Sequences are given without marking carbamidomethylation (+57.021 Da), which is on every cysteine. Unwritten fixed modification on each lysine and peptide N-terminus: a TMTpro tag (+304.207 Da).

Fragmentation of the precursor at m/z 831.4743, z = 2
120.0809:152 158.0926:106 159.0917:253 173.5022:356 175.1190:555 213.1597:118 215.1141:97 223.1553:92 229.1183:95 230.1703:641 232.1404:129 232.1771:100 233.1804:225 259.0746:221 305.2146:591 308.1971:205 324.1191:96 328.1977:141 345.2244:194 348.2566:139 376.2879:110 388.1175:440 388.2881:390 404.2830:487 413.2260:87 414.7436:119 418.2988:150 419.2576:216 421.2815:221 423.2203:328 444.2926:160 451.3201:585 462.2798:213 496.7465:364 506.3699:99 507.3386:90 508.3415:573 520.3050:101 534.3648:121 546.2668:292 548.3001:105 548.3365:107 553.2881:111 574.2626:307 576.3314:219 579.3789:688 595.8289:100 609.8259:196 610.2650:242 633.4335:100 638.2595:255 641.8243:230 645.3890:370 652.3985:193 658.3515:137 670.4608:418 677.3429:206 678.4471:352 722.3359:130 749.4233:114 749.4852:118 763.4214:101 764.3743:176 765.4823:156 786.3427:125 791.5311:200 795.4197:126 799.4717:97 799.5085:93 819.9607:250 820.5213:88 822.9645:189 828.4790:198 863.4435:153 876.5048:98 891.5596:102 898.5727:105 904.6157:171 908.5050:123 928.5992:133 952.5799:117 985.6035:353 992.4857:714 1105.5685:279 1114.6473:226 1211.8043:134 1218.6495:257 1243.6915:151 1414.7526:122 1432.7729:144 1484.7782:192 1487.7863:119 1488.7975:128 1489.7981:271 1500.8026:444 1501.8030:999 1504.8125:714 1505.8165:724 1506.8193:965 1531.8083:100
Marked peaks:
y(1) 175.1190
y(2) 232.1404
y(3) 345.2244
y(4) 444.2926
y(6) 670.4608
y(7) 799.5085
y(8) 898.5727
y(9) 985.6035
y(10) 1114.6473
y(11) 1243.6915
b(1) 419.2576
b(2) 548.3001
b(3) 677.3429
b(4) 764.3743
b(5) 863.4435
b(6) 992.4857
b(7) 1105.5685
b(8) 1218.6495
y(1)-17 158.0926
y(2)-17 215.1141
y(3)-17 328.1977
a(2) 520.3050
precursor-17^2 822.9645
cleaved tag 305.2146
Sequence: NEESVELLVLGR, 99%
PTMs: only the fixed ones | Theoretical neutral mass: 1660.9320 Da | Precursor error: +1.2 ppm | Bond coverage: 11 of 11 | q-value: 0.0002 | Measured neutral mass: 1660.934 Da

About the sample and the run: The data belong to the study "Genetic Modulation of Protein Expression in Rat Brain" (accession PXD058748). The material is from Rattus norvegicus. Conditions of this sample: material: whole brain. Digest: trypsin. Instrument: Orbitrap Fusion (fragmentation by HCD).